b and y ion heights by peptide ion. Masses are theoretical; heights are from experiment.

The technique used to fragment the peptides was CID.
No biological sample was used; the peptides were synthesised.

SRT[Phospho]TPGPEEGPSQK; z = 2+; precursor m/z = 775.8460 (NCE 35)
244.140 60 b2
275.171 20 y2
362.203 20 y3
425.154 220 b3
459.256 80 y4
513.249 30 y10 2+
516.278 440 y5
526.202 80 b4
546.721 20 b10 2+
563.772 20 y11 2+
623.255 40 b5
638.764 20 b12 2+
645.320 300 y6
654.279 110 y12 2+
680.276 120 b6
702.793 70 b13 2+
732.330 30 y13 2+
871.416 90 y8
906.372 150 b8
928.437 120 y9
1025.490 999 y10
1035.414 300 b9
1092.436 100 b10
1126.537 420 y11
1276.521 20 b12
1307.552 50 y12
1404.579 30 b13

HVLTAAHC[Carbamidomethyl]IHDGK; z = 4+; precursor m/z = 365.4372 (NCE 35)
147.113 30 y1
204.134 360 y2
226.137 40 b4 2+
228.614 40 y4 2+
237.135 290 b2
261.655 20 b5 2+
285.156 40 y5 2+
289.469 639 y7 3+
297.174 80 b6 2+
313.148 450 y8 3+
319.161 250 y3
335.176 10 b9 3+
336.828 240 y9 3+
350.219 210 b3
370.510 20 y10 3+
380.863 250 b10 3+
408.205 220 y11 3+
419.205 759 b11 3+
433.701 999 y7 2+
438.212 150 b12 3+
441.228 120 y12 3+
445.719 519 b8 2+
451.266 180 b4
456.220 150 y4
469.219 619 y8 2+
502.261 70 b9 2+
504.738 490 y9 2+
522.303 350 b5
555.261 300 y10 2+
569.304 60 y5
570.790 20 b10 2+
593.341 160 b6
611.803 70 y11 2+
729.335 120 y6
730.399 50 b7

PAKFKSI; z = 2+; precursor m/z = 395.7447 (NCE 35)
132.102 90 y1
169.097 320 b2
219.134 390 y2
286.681 619 b5 2+
297.192 190 b3
311.700 519 y5 2+
330.197 509 b6 2+
347.229 260 y3
444.261 310 b4
494.297 390 y4
572.355 569 b5
622.392 999 y5
659.388 90 b6
693.429 519 y6

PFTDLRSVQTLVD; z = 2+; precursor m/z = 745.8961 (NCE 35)
233.113 20 y2
346.197 20 y3
447.245 30 y4
461.203 70 b4
522.777 80 b9 2+
573.312 310 y10 2+
574.287 30 b5
575.304 40 y5
629.843 739 b11 2+
674.372 30 y6
679.377 999 b12 2+
697.370 40 y12 2+
730.388 90 b6
817.420 10 b7
916.489 100 b8
917.505 50 y8
1030.589 70 y9
1044.547 150 b9
1145.616 60 y10
1246.664 40 y11
1258.679 80 b11

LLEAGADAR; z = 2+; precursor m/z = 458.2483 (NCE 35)
175.119 10 y1
227.175 410 b2
245.124 10 y5 2+
246.156 140 y2
345.164 50 y7 2+
356.218 150 b3
361.183 90 y3
401.706 40 y8 2+
427.255 210 b4
432.220 70 y4
484.277 30 b5
489.242 380 y5
555.314 30 b6
560.279 370 y6
670.341 90 b7
689.321 999 y7
802.405 30 y8

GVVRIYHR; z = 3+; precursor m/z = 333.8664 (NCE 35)
157.097 60 b2
312.178 50 y2
372.717 40 y5 2+
413.240 20 b7 2+
422.251 999 y6 2+
475.241 10 y3